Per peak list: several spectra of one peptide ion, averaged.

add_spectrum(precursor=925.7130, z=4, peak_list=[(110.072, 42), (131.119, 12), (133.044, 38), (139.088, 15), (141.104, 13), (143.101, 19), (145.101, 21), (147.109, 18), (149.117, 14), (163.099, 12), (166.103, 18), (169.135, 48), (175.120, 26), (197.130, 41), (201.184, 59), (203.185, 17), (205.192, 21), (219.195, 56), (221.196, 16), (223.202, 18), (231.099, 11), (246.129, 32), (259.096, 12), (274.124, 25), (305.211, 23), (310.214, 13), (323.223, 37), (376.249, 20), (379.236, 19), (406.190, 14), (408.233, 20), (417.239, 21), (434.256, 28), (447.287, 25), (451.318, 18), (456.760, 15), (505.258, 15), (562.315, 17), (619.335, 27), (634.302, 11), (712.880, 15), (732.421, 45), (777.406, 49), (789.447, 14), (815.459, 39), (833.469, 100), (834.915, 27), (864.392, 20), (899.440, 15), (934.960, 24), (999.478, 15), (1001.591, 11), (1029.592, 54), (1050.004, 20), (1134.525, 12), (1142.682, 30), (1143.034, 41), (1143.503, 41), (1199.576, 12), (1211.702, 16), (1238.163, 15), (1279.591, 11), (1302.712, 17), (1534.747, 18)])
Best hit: [iTRAQ8plex]-EQGLTPVLC[Carbamidomethyl]IGETEAEN[Deamidated]EAGK[iTRAQ8plex]TEEVC[Carbamidomethyl]AR
Reliability: secure
Mods: an iTRAQ 8-plex tag on the N-terminus, carbamidomethylation on C9, deamidation on N17, an iTRAQ 8-plex tag on K21 and carbamidomethylation on C26 | Elemental formula: C140[13C]14H255N41[15N]2O57S2 | Calculated mass: 3698.8229 Da | Share of listed intensity explained: 59% | Source protein: Triosephosphate isomerase (tpiA, P0A858) | Location: 118-145 | Organism: Escherichia coli | Residues the ladder does not order: P6-V7, G11-E12, A19-K21, T22-E23, C26-A27
Peak assignments: 133.044 is immonium C(cam); 169.135 is int. PV-CO; 175.120 is y(1); 197.130 is int. PV; 231.099 is int. ET; 246.129 is int. LC[Carbamidomethyl]-CO; 259.096 is int. EE; 274.124 is int. LC[Carbamidomethyl]; 305.211 is cleaved tag; 310.214 is int. PVL; 406.190 is y(3); 434.256 is b(1); 505.258 is y(4); 562.315 is b(2); 619.335 is b(3); 634.302 is y(5); 712.880 is y(10)^2; 732.421 is b(4); 777.406 is y(11)^2; 815.459 is b(5)-H2O; 833.469 is b(5); 834.915 is y(12)^2; 864.392 is y(7); 899.440 is y(13)^2; 934.960 is y(14)^2; 999.478 is y(15)^2; 1001.591 is a(7); 1029.592 is b(7); 1050.004 is y(16)^2; 1134.525 is y(18)-NH3^2; 1142.682 is b(8); 1143.034 is y(18)^2; 1199.576 is y(19)^2; 1279.591 is y(20)^2; 1302.712 is b(9)

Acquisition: Source species: Escherichia coli. Fragment ions were generated by HCD.